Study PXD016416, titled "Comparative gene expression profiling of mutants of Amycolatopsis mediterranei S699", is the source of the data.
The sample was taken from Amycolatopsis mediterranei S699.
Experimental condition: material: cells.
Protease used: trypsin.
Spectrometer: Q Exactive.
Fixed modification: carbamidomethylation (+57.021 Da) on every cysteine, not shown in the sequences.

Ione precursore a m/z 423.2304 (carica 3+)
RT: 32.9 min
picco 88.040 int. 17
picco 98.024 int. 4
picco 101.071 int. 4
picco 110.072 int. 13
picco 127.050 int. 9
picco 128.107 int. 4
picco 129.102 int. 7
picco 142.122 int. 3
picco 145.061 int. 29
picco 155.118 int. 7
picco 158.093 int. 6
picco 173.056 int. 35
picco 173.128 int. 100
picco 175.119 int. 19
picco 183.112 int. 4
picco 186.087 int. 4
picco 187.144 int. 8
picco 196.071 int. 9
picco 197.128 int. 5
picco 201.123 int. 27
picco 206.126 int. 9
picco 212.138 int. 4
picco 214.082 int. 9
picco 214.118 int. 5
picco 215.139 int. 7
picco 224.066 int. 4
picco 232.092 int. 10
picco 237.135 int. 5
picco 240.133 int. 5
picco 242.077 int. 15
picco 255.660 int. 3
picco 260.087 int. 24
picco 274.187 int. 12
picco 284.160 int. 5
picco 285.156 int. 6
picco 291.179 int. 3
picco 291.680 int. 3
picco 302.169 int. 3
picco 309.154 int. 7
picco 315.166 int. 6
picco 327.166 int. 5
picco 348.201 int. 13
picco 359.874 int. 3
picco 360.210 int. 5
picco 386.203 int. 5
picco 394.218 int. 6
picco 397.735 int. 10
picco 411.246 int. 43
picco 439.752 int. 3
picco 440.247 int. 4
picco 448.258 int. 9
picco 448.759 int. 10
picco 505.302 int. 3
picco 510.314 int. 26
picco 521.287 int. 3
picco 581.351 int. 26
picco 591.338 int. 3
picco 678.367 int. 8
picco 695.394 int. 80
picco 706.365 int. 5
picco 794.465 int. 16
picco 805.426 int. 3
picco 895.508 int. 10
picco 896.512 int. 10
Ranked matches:
- DGSLTVNAVHVR (99%)
Formula: C53H90N18O18
Error: +1.0 ppm
Backbone bonds with an ion: 10 of 11
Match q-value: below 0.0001
Protein match: Secreted protein (RAM_03835, A0A9R0NRF1)
Residues: 182-193
Order taken from the database: D1-G2
Ion assignments:
175.119	y1+ +R
274.187	y2+ +V
411.246	y3+ +H
206.126	y3++
510.314	y4+ +V
255.660	y4++
581.351	y5+ +A
291.179	y5++
695.394	y6+ +N
348.201	y6++
794.465	y7+ +V
397.735	y7++
895.508	y8+ +T
448.258	y8++
173.056	b2+ +DG
260.087	b3+ +S
158.093	y1-NH3+
394.218	y3-NH3+
678.367	y6-NH3+
242.077	b3-H2O+
88.040	a1+
145.061	a2+
232.092	a3+
173.128	int SL-CO
183.112	int SL-H2O
186.087	int NA
187.144	int LT-CO
197.128	int LT-H2O
201.123	int SL
214.118	int VN
215.139	int LT
237.135	int VH
284.160	int SLT-H2O
285.156	int VNA
302.169	int SLT
315.166	int TVN
386.203	int TVNA
110.072	imm. H
448.759	y8++ iso1
896.512	y8+ iso1